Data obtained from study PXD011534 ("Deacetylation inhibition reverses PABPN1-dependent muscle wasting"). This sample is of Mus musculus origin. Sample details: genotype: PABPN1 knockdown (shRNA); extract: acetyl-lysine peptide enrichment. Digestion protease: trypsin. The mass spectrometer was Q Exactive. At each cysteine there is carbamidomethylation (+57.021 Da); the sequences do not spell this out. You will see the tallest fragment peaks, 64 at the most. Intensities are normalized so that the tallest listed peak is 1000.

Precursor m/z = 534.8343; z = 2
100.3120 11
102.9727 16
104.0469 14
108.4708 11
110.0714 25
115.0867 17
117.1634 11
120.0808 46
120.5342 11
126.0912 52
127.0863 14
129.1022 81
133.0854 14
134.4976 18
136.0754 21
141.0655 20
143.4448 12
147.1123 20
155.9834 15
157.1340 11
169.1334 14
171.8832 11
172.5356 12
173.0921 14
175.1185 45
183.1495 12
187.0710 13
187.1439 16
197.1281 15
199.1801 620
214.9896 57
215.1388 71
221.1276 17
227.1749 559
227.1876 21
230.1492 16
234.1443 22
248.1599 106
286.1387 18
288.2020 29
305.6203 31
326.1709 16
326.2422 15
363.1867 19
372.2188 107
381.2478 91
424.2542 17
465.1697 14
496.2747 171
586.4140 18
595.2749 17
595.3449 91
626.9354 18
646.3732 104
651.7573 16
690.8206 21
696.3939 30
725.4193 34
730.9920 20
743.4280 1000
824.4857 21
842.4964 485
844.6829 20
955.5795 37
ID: IIVPLK[Acetyl]DTK (secure)
Explained intensity: 79% | Bond coverage: 7 of 8 | From protein: Titin (Ttn, A2ASS6) | Residues: 14431-14439 | Taxon: Mus musculus | Neutral mass: 1067.654 Da
Fragment annotation: 126.0912: K(ac)-NH3 immonium, 129.1022: y1-H2O, 147.1123: y1, 169.1334: int VP-CO, 197.1281: int VP, 199.1801: a2, 227.1749: b2, 230.1492: y2-H2O, 248.1599: y2, 286.1387: int K[Acetyl]D, 326.2422: b3, 363.1867: y3, 372.2188: y6^2+, 381.2478: int PLK[Acetyl], 496.2747: int PLK[Acetyl]D, 646.3732: y5, 725.4193: y6-H2O, 743.4280: y6, 824.4857: y7-H2O, 842.4964: y7, 955.5795: y8